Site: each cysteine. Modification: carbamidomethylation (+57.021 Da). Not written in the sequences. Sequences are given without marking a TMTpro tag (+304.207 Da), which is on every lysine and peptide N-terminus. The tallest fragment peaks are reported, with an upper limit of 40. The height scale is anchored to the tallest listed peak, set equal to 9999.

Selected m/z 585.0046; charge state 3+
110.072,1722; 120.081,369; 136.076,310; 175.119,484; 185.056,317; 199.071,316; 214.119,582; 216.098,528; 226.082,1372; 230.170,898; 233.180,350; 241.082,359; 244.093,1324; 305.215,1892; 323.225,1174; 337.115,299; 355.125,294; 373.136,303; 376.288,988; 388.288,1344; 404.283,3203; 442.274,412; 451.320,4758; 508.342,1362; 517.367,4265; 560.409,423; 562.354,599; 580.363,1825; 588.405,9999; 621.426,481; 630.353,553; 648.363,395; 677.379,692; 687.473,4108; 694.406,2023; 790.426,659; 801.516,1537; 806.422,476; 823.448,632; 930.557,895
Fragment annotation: 451.320 (y1), 580.363 (y2), 694.406 (y3), 823.448 (y4), 404.283 (b1), 517.367 (b2), 588.405 (b3), 687.473 (b4), 801.516 (b5), 930.557 (b6), 562.354 (y2-18), 677.379 (y3-17), 806.422 (y4-17), 376.288 (a1), 560.409 (a3), 214.119 (int(VN)), 216.098 (int(NQ(deam)-28)), 244.093 (int(NQ(deam))), 355.125 (int(NQ(deam)E-18)), 373.136 (int(NQ(deam)E)), 305.215 (intact tag)
Top hit: VLAVNQ(deam)ENEK (0.98)
Error: +0.3 ppm

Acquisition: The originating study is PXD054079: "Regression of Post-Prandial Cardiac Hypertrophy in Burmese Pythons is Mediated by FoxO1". Sample from Python bivittatus. Sample conditions: material: heart ventricle tissue; mixed: pooled feeding timepoints (TMT multiplex). enzyme=trypsin. Tandem mass spectra were obtained on Q Exactive HF-X. These are deconvoluted peaks, so an ion of higher charge, the precursor included, can appear at its 1+ m/z.